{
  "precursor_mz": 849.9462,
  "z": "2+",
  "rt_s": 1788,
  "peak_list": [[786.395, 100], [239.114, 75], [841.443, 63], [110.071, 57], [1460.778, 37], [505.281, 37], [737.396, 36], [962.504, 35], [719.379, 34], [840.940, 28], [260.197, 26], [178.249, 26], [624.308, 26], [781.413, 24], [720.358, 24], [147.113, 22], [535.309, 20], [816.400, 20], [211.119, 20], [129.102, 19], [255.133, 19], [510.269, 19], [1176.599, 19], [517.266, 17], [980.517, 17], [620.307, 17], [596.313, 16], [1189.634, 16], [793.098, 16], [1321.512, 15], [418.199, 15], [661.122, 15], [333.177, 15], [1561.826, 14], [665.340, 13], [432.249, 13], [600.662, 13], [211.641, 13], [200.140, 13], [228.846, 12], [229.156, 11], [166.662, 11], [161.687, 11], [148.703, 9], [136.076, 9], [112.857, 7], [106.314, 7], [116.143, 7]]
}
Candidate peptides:
1) HTGTLNIKDVDMNIK (0.99)
Modified residues: none | Theoretical neutral mass: 1697.8771 Da | Precursor error: +0.5 ppm | Matched intensity: 58% | Cleavages seen: 10 of 14 | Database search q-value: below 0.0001
Peaks accounted for: 110.071 = imm H; 129.102 = y1-H2O+; 147.113 = y1+; 211.119 = a2+; 239.114 = b2+; 260.197 = y2+; 505.281 = y4+; 510.269 = b5+; 596.313 = a6+; 620.307 = y5+; 624.308 = b6+; 719.379 = y6+; 720.358 = b13++; 737.396 = b7+; 781.413 = y14++; 816.400 = y7-H2O+; 840.940 = p-H2O++; 962.504 = y8+; 980.517 = b9+; 1176.599 = b11-H2O+; 1189.634 = y10+; 1460.778 = y13+; 1561.826 = y14+

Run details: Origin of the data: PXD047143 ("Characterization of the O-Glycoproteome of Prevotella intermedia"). In terms of species, the sample is from Prevotella intermedia ATCC 25611 = DSM 20706. Recorded for this sample: strain: ATCC 25611. The protease here was trypsin. Run on Orbitrap Fusion Lumos.